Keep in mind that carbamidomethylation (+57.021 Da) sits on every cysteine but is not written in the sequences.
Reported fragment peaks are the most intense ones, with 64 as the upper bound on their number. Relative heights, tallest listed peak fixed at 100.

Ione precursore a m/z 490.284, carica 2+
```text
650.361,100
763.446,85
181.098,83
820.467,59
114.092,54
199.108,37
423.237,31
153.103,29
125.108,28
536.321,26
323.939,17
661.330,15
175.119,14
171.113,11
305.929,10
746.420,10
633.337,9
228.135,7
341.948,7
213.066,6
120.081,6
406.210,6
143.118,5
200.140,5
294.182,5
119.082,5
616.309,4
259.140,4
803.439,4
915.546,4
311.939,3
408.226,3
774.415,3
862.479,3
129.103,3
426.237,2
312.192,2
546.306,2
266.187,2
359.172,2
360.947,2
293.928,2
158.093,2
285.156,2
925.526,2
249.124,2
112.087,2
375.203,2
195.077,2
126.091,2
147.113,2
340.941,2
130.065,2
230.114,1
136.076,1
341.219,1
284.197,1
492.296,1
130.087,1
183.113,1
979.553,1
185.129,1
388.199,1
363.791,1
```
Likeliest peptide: [Delta:H(2)C(2)]-TALNLFFK
Confidence: probable
Next best: none found
Mods: an acetaldehyde adduct on the N-terminus | Explained intensity: 29% | Bond coverage: 5 of 7 | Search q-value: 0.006 | Observed mass: 978.553 Da | Order taken from the database: T1-A2, L5-F6
Peak annotations: b2-H2O (181.098); b2 (199.108); y3-H2O (423.237); y4-H2O (536.321); a2 (171.113); immonium F (120.081); y2 (294.182); b4-H2O (408.226); y1-H2O (129.103); b4 (426.237); b3 (312.192); internal NLF (375.203); y1 (147.113); internal LNL (341.219); a3 (284.197); y1-NH3 (130.087); prec (979.553)

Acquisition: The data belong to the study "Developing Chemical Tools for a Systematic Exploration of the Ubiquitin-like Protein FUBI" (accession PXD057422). Species: Homo sapiens. The digesting enzyme was trypsin. Spectra from Orbitrap Exploris 480. Fragment peaks have been charge-reduced to 1+ wherever their charge could be determined.